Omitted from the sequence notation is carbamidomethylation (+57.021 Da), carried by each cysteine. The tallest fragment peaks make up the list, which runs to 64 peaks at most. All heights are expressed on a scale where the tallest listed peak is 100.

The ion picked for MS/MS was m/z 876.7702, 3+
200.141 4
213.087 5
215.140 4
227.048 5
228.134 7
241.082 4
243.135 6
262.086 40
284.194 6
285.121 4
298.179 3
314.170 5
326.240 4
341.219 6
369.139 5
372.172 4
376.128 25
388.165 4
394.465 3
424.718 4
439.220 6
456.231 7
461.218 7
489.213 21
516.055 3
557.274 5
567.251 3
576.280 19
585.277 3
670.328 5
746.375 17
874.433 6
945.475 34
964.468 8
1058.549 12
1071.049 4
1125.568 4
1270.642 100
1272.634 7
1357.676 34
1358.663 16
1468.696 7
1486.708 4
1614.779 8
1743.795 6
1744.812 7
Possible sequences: {"TCNLLVAIEEQSPDIAQGLHYEK": "99%"}
PTMs: only the fixed ones; Elemental formula: C114H182N30O39S; Precursor error: -0.5 ppm; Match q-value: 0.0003; Residues the ladder does not order: T1-C2, L5-V6, A7-I8, E10-Q11, P13-D14, G18-L19, Y21-K23
Peak labels: 200.141 internal-NL-CO, 213.087 internal-PD, 215.140 internal-IE-CO, 228.134 internal-NL, 243.135 internal-IE, 262.086 b2, 284.194 internal-LVA, 314.170 internal-AIE, 341.219 internal-NLL, 376.128 b3, 388.165 internal-CNL, 439.220 y3, 461.218 a4, 489.213 b4, 576.280 y4, 585.277 b5-NH3, 670.328 y12-H2O 2+, 746.375 y6, 874.433 y7, 945.475 y8, 964.468 y17 2+, 1058.549 y9, 1125.568 b10-H2O, 1270.642 y11, 1357.676 y12, 1358.663 b12, 1468.696 y13-NH3, 1614.779 y14, 1743.795 y15, 1744.812 y15 isotope

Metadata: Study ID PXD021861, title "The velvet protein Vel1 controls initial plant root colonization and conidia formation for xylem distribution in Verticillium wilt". The specimen is from Verticillium dahliae JR2. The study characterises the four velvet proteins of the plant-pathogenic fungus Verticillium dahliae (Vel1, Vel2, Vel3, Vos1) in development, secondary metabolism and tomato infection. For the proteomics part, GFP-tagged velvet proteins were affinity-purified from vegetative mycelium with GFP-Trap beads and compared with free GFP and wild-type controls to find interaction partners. Mycelium grown 72 h in potato dextrose medium; lysate GFP-Trap pull-down, glycine elution, chloroform-methanol precipitation, RapiGest, trypsin digestion, StageTip cleanup; nanoLC on PepMap C18 50 cm column, Q Exactive HF, HCD, label-free quantification. The proteins had been digested by trypsin. Mass spectrometer used: Q Exactive HF. These are deconvoluted peaks, so an ion of higher charge, the precursor included, can appear at its 1+ m/z.